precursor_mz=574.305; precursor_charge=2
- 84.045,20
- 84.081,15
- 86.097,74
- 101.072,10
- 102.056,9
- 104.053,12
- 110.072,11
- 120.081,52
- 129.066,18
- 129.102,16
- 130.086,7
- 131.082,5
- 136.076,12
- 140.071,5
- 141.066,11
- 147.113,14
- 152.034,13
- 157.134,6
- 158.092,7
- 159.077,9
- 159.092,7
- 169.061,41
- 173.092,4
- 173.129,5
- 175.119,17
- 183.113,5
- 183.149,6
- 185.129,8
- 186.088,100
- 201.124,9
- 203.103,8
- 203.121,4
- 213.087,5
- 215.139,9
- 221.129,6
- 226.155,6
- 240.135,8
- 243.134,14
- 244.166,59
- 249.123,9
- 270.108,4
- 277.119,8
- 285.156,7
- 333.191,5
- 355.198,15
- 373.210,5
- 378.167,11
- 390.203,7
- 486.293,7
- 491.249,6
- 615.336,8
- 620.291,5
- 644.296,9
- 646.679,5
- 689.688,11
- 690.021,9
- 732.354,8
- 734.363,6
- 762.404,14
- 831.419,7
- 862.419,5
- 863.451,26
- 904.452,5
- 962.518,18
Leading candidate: GQVTFELEPK
Probability correct: 99%
Close rivals: -
Matched intensity: 71%; Bond coverage: 8 of 9; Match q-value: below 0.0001; Precursor neutral mass: 1146.595 Da; Residues the ladder does not order: G1-Q2
Explained peaks: 84.05 = imm E-H2O, 84.08 = imm K-NH3, 86.10 = imm L/I, 101.07 = imm Q, 102.06 = imm E, 120.08 = imm F, 129.10 = y1-H2O, 130.09 = y1-NH3, 147.11 = y1, 158.09 = a2, 169.06 = b2-NH3, 173.13 = VT-CO internal, 183.11 = VT-H2O internal, 186.09 = b2, 201.12 = VT internal, 215.14 = EL-CO internal, 221.13 = TF-CO internal, 226.16 = y2-H2O, 243.13 = EL internal, 244.17 = y2, 249.12 = TF internal, 277.12 = FE internal, 285.16 = b3, 355.20 = y3-H2O, 373.21 = y3, 378.17 = TFE internal, 390.20 = FEL internal, 486.29 = y4, 491.25 = TFEL internal, 615.34 = y5, 762.40 = y6, 863.45 = y7, 962.52 = y8

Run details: Digested with trypsin. These are HCD spectra.